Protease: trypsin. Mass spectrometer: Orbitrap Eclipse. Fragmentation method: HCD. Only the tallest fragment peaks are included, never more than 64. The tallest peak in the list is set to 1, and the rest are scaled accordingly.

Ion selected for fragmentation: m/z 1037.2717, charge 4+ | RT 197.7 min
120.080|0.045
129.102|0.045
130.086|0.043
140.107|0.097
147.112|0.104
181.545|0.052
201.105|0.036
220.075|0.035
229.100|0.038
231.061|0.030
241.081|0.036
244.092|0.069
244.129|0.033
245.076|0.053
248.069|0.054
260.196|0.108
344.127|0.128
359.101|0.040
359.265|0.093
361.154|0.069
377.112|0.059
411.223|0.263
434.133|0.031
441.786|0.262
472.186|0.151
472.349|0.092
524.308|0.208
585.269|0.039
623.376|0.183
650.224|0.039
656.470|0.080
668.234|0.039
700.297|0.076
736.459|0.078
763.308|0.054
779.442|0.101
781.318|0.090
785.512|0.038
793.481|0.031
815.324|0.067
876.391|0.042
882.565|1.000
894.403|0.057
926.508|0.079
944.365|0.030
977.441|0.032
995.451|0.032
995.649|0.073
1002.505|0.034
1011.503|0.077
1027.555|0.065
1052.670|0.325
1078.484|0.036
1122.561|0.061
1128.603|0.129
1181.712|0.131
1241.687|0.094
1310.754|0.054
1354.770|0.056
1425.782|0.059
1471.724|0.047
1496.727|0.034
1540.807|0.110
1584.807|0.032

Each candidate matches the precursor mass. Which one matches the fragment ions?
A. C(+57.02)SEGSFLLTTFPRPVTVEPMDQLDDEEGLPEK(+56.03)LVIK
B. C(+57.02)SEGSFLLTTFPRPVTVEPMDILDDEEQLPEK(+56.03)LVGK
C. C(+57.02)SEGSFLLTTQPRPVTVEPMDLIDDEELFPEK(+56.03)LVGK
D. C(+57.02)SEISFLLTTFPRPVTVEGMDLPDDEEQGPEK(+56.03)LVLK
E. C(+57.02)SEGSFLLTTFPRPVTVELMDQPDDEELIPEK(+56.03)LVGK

Candidate A.

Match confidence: 90%
Fragment annotation: 147.112 is y1; 260.196 is y2; 359.265 is y3; 472.349 is y4; 656.470 is y5; 785.512 is y6; 882.565 is y7; 441.786 is y7 2+; 995.649 is y8; 1052.670 is y9; 1181.712 is y10; 1310.754 is y11; 1425.782 is y12; 1540.807 is y13; 248.069 is b2; 377.112 is b3; 434.133 is b4; 668.234 is b6; 781.318 is b7; 894.403 is b8; 995.451 is b9; 1496.727 is b13; 1011.503 is b18 2+; 129.102 is y1-H2O; 130.086 is y1-NH3; 359.101 is b3-H2O; 650.224 is b6-H2O; 763.308 is b7-H2O; 876.391 is b8-H2O; 977.441 is b9-H2O; 1078.484 is b10-H2O; 1002.505 is b18-H2O 2+; 220.075 is a2; 201.105 is internal PM-CO; 229.100 is internal PM; 231.061 is internal DD; 244.092 is internal DQ; 245.076 is internal DE; 344.127 is internal PMD; 411.223 is internal PEK(+56.03); 472.186 is internal PMDQ; 524.308 is internal LPEK(+56.03); 585.269 is internal PMDQL; 623.376 is internal PEK(+56.03)LV; 700.297 is internal PMDQLD; 736.459 is internal PEK(+56.03)LVI; 120.080 is imm. F